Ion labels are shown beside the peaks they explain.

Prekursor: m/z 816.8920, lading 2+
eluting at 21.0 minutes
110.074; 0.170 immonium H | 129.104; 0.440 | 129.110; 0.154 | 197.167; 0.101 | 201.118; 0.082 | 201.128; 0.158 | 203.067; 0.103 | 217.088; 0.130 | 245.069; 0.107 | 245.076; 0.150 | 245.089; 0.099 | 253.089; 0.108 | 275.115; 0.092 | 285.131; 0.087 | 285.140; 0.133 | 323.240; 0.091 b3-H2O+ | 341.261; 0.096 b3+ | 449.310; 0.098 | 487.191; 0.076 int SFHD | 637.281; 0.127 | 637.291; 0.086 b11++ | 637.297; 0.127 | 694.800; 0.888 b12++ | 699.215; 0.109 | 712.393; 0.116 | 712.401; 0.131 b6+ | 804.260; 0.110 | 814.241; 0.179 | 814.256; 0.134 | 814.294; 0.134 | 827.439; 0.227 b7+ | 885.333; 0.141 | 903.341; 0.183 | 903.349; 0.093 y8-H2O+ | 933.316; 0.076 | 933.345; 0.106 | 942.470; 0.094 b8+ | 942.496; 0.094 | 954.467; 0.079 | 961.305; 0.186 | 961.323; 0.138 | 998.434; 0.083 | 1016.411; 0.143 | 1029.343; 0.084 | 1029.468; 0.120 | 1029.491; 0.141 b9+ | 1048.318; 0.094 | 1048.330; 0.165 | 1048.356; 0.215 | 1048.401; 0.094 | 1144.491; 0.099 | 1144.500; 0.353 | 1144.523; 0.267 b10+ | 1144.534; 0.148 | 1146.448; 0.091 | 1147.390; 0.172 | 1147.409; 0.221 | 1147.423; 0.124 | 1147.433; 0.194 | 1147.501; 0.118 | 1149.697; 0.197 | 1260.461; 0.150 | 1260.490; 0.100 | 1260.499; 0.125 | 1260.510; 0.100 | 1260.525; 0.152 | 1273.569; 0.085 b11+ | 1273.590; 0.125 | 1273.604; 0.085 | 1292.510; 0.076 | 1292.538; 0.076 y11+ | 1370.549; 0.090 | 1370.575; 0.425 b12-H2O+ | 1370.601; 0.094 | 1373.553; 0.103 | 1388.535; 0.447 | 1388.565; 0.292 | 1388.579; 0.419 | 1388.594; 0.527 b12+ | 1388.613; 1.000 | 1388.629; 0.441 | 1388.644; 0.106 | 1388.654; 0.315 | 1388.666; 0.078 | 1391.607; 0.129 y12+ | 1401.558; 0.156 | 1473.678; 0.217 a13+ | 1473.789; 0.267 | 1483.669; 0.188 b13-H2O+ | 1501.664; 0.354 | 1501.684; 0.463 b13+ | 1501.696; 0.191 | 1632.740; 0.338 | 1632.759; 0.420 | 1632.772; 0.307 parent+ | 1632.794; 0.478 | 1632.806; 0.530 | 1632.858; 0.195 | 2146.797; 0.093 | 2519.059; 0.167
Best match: KLVSFHDDSDEDLL [99%]
Modified residues: none | Formula: C71H109N17O27 | Error: +1.0 ppm | Explained intensity: 25% | Protein match: Cation-independent mannose-6-phosphate receptor (IGF2R, P11717) | Species: Homo sapiens | Precursor neutral mass: 1631.769 Da

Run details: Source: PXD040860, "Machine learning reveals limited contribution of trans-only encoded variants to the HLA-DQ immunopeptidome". Sample from Homo sapiens. HLA-DQ-bound peptides were purified with an HLA-DQ-specific antibody from 16 HLA-homozygous B lymphoblastoid cell lines covering 14 frequent HLA-DQ molecules. The data were used to train and evaluate a peptide presentation predictor and to test whether trans-only HLA-DQ alpha/beta variants contribute to the HLA-DQ immunopeptidome. Each cell line's eluate was fractionated by reversed-phase HPLC, and each fraction was run separately. Sample details: run type: fraction series; strain: IHW09084; material: HLA-homozygous B lymphoblastoid cells; medium: RPMI with 15% fetal bovine serum and sodium pyruvate; extract: HLA-DQ-bound peptides (SPVL3 antibody affinity eluate); fraction: RP-HPLC fraction 21. These are peptides measured without any protease digest. The instrument was TripleTOF 5600.